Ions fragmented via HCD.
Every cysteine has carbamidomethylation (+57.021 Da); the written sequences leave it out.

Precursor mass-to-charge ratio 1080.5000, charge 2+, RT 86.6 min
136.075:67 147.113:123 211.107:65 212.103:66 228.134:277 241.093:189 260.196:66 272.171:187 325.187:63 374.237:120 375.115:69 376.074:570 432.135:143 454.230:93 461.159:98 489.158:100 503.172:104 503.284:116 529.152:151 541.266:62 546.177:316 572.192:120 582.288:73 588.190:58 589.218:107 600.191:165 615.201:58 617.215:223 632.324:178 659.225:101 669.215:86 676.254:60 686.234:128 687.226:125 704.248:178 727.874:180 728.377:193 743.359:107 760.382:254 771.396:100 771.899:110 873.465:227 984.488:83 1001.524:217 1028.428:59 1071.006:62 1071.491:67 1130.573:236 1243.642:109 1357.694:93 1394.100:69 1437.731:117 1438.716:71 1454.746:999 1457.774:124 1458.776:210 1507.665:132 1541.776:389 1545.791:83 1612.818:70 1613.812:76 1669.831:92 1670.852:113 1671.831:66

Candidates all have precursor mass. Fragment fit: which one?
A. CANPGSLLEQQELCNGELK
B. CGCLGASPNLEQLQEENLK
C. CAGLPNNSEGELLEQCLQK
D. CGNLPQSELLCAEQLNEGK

Answer: B (CGCLGASPNLEQLQEENLK).

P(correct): 0.99
Explained peaks:
- y1, 147.11
- y2, 260.20
- y3, 374.24
- y4, 503.28
- y5, 632.32
- y6, 760.38
- y7, 873.47
- y8, 1001.52
- y9, 1130.57
- y10, 1243.64
- y11, 1357.69
- y12, 1454.75
- y12 2+, 727.87
- y13, 1541.78
- y13 2+, 771.40
- y14, 1612.82
- y15, 1669.83
- y6-NH3, 743.36
- y8-NH3, 984.49
- y12-NH3, 1437.73
- precursor-H2O 2+, 1071.49
- internal-PN, 212.10
- internal-NL, 228.13
- internal-PNL, 325.19
- internal-PNLE, 454.23
- internal-PNLEQ, 582.29
- y12 2+ M+1, 728.38
- y13 2+ M+1, 771.90
- y14 M+1, 1613.81